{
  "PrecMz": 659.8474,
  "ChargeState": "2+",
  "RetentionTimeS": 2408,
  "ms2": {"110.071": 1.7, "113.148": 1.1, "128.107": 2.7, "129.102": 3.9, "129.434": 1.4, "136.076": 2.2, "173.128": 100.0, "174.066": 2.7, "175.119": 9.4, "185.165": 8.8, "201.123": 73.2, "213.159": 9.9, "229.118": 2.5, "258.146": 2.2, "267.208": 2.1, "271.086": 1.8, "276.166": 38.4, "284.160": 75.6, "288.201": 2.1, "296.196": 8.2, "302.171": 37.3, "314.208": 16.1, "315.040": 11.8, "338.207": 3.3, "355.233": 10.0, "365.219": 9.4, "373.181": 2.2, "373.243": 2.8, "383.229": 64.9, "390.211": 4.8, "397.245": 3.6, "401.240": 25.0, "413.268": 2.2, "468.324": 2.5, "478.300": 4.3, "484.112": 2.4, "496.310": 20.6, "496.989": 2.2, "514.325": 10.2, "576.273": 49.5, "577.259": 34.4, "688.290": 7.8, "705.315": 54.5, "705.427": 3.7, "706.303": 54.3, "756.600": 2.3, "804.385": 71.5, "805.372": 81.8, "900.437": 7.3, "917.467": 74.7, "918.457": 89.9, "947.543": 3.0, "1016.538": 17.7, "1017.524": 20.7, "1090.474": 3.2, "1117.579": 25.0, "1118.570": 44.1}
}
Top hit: SITVLVEGEN[+0.9840]TR, probability 99%
Calculated mass: 1317.6776 Da | Mass error: +2.0 ppm | Share of listed intensity explained: 69% | Bonds covered: 8 of 11 | Source protein: DNA replication licensing factor MCM7 (MCM7, P33993) | Neutral mass: 1317.680 Da | Stretches of unproven order: S1-I2, G8-N10
Assignments:
y1: 175.12
y2: 276.17
y5: 577.26
y6: 706.30
y7: 805.37
y8: 918.46
y9: 1017.52
y10: 1118.57
b2: 201.12
b3: 302.17
b4: 401.24
b5: 514.33
y3-18: 373.18
y6-18: 688.29
y8-18: 900.44
b3-18: 284.16
b4-18: 383.23
b5-18: 496.31
a2: 173.13
a4: 373.24
int VL-28: 185.17
int VL: 213.16
int VE: 229.12
int ITV-18: 296.20
int ITV: 314.21

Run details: The sample was obtained from Homo sapiens. Protease: trypsin. Which fragmentation method? HCD.